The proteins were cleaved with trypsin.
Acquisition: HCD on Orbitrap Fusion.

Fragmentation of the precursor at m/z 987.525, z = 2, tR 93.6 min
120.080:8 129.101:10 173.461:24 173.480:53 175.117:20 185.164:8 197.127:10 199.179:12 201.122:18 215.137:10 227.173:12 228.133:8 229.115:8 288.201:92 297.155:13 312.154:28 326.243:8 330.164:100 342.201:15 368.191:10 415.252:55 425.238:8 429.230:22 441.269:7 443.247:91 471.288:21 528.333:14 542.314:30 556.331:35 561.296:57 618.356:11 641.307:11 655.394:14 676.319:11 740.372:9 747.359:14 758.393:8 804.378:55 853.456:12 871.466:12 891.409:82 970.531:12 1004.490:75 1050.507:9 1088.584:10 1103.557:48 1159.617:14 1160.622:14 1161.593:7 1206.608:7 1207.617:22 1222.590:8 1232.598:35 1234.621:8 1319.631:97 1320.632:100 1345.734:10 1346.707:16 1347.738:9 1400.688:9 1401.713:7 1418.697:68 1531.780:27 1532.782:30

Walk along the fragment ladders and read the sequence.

A neutral mass of 1973.035 Da follows from the precursor at m/z 987.525 with charge 2+.

For the y series, read from the C-terminus and start from water plus a proton (19.018):
y1 175.117: +156.099 = R
y2 288.201: +113.084 = L/I
y? 561.296: +273.095 = perhaps C(+57.02) + L/I, or S + W (order unknown)
y? 676.319: +115.023 = D
y? 747.359: +71.040 = A
y? 804.378: +57.019 = G
y? 891.409: +87.031 = S
y? 1004.490: +113.081 = L/I
y? 1103.557: +99.067 = V
y? 1232.598: +129.041 = E
y? 1319.631: +87.033 = S
y? 1418.697: +99.066 = V
y? 1531.780: +113.083 = L/I
What is left from the last y ion to MH+: 442.26 = an unresolved gap

b-ion series, N-terminus onward, starting at 1.007 (a proton):
b2 215.137: +214.130 = perhaps L/I + T (order unknown)
b3 330.164: +115.027 = D
b4 443.247: +113.083 = L/I
b5 556.331: +113.084 = L/I
b6 655.394: +99.063 = V
b8 871.466: +216.072 = perhaps D + T, or E + S (order unknown)
b9 970.531: +99.065 = V

Putting the steps together: (214.130 Da)DLLVSEVLSGAD(273.095 Da)LR. This is not a full sequence. Each L may be isoleucine.

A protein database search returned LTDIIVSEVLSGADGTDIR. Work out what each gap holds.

LT weighs 214.132, for the gap of 214.130.
GTD weighs 273.096, for the gap of 273.095.
The peptide's calculated mass is 1973.032 Da.

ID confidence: very strong, 99%
Interpreted peaks: y1 175.117, b2-18 197.127, internal II-28 199.179, internal LS 201.122, b2 215.137, internal II 227.173, internal DI 229.115, y2 288.201, b3-18 312.154, internal IIV 326.243, b3 330.164, internal DII 342.201, a4 415.252, b4-18 425.238, internal IVSE 429.230, internal DIIV 441.269, b4 443.247, a5 528.333, b5 556.331, y5 561.296, b6 655.394, y6 676.319, y7 747.359, y8 804.378, b8-18 853.456, b8 871.466, y9 891.409, b9 970.531, y10 1004.490, y11 1103.557, y12 1232.598, y13 1319.631, y13 isotope 1320.632, y14-18 1400.688, y14 1418.697, y15 1531.780, y15 isotope 1532.782